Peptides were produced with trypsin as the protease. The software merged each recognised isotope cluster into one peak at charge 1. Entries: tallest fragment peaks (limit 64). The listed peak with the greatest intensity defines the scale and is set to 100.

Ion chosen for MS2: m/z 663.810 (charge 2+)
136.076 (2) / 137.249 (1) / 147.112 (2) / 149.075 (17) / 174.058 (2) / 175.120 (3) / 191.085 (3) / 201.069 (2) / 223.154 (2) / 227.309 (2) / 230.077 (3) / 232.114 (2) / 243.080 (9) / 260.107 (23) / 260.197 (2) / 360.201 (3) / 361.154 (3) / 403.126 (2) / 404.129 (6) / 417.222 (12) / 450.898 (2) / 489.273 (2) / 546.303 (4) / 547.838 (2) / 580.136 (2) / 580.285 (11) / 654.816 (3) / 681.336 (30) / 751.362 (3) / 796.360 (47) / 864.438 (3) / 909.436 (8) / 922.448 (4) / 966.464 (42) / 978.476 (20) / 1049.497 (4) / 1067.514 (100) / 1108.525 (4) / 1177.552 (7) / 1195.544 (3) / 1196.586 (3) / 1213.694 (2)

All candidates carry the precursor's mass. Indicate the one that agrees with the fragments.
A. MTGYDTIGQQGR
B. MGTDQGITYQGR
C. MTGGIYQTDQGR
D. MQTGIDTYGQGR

The answer is D, MQTGIDTYGQGR. The b and y ion matches total 2 for A, 2 for B, 2 for C and 11 for D.

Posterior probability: 0.99
Ions assigned:
1067.514: y10
796.360: y7
966.464: y9
681.336: y6
260.107: b2
417.222: y4
580.285: y5
243.080: b2-NH3
909.436: y8
1177.552: y11-H2O
1049.497: y10-H2O
175.120: y1
361.154: b3
360.201: y3
232.114: a2
136.076: immonium Y